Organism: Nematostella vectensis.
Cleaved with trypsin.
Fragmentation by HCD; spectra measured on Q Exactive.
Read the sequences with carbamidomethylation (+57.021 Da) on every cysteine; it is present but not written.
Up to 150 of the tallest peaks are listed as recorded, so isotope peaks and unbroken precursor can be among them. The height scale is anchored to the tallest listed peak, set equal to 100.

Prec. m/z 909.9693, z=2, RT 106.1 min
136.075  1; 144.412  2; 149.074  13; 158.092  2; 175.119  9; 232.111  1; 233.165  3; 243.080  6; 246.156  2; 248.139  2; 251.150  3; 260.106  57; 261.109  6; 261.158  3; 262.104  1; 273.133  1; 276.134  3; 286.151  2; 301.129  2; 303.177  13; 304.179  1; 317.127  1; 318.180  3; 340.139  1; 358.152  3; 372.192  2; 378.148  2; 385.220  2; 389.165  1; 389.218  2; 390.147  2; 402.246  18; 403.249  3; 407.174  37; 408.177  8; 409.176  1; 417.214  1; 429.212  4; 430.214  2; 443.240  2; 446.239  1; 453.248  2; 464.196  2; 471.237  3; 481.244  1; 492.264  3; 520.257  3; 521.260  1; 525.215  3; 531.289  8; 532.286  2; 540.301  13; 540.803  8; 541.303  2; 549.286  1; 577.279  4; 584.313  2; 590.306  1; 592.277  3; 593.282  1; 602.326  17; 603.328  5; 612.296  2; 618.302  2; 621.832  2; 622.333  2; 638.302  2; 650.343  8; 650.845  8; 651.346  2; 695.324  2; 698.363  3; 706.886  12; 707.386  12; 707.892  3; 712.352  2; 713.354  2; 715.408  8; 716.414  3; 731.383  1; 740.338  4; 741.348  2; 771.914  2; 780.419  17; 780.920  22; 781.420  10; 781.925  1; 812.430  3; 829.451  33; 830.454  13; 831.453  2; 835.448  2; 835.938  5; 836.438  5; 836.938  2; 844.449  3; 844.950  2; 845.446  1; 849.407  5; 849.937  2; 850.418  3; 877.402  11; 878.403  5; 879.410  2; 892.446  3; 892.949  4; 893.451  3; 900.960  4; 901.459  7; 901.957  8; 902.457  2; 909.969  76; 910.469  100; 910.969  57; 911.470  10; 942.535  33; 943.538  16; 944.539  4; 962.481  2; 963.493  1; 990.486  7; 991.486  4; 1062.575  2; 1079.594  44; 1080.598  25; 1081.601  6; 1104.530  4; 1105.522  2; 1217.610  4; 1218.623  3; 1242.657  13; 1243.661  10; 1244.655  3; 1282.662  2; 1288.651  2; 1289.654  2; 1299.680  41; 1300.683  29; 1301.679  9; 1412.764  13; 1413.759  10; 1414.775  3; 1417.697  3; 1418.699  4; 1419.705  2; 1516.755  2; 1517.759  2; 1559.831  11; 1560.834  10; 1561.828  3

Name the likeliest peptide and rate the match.
MQFLGYHLNIAEVGAR
ID confidence: 0.99

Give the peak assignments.
y1 (175.12) | y2 (246.16) | y3 (303.18) | y4 (402.25) | y5 (531.29) | y6 (602.33) | y7 (715.41) | y8 (829.45) | y9 (942.54) | y10 (1079.59) | y10++ (540.30) | y11 (1242.66) | y11++ (621.83) | y12 (1299.68) | y12++ (650.34) | y13 (1412.76) | y13++ (706.89) | y14 (1559.83) | y14++ (780.42) | y15++ (844.45) | b2 (260.11) | b3 (407.17) | b4 (520.26) | b5 (577.28) | b6 (740.34) | b7 (877.40) | b8 (990.49) | b9 (1104.53) | b10 (1217.61) | b11 (1288.65) | b12 (1417.70) | b13 (1516.76) | y1-NH3 (158.09) | y3-NH3 (286.15) | y4-NH3 (385.22) | y6-H2O (584.31) | y8-NH3 (812.43) | y10-NH3 (1062.58) | y12-NH3 (1282.66) | y14-NH3++ (771.91) | y15-H2O++ (835.45) | y15-NH3++ (835.94) | b2-NH3 (243.08) | b3-H2O (389.17) | b3-NH3 (390.15) | a2 (232.11) | a4 (492.26) | a5 (549.29) | a6 (712.35) | a7 (849.41) | precursor-H2O++ (900.96) | precursor-NH3++ (901.46) | precursor++ (909.97) | internal-FL-CO (233.17) | internal-QF-CO (248.14) | internal-HL (251.15) | internal-FL (261.16) | internal-YH-CO (273.13) | internal-QF (276.13) | internal-YH (301.13) | internal-FLG (318.18) | internal-GYH (358.15) | internal-QFL (389.22) | internal-QFLG (446.24) | internal-LGYH (471.24) | internal-FLGY (481.24) | immonium Y (136.08) | b2 M+1 (261.11) | y3 M+1 (304.18) | y4 M+1 (403.25) | b3 M+1 (408.18) | b4 M+1 (521.26) | y10++ M+1 (540.80) | y10++ M+2 (541.30) | y6 M+1 (603.33) | y11++ M+1 (622.33) | y12++ M+1 (650.85) | y12++ M+2 (651.35) | y13++ M+1 (707.39) | y13++ M+2 (707.89) | a6 M+1 (713.35) | y7 M+1 (716.41) | b6 M+1 (741.35) | y14++ M+1 (780.92) | y14++ M+2 (781.42) | y14++ M+3 (781.93) | y8 M+1 (830.45) | y8 M+2 (831.45) | y15-NH3++ M+1 (836.44) | y15-NH3++ M+2 (836.94) | y15++ M+1 (844.95) | y15++ M+2 (845.45) | a7 M+1 (850.42) | b7 M+1 (878.40) | b7 M+2 (879.41) | precursor-NH3++ M+1 (901.96) | precursor-NH3++ M+2 (902.46) | precursor++ M+1 (910.47) | precursor++ M+2 (910.97) | precursor++ M+3 (911.47) | y9 M+1 (943.54) | y9 M+2 (944.54) | b8 M+1 (991.49) | y10 M+1 (1080.60) | y10 M+2 (1081.60) | b10 M+1 (1218.62) | y11 M+1 (1243.66) | y11 M+2 (1244.66) | b11 M+1 (1289.65) | y12 M+1 (1300.68) | y12 M+2 (1301.68) | y13 M+1 (1413.76) | b12 M+1 (1418.70) | b12 M+2 (1419.71) | b13 M+1 (1517.76) | y14 M+1 (1560.83) | y14 M+2 (1561.83)

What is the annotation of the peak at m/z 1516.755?
m/z 1516.755 = b13; the first 13 residues (MQFLGYHLNIAEV), charge 1+.

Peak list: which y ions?
y1, y2, y3, y4, y5, y6, y7, y8, y9, y10, y11, y12, y13, y14 and y15.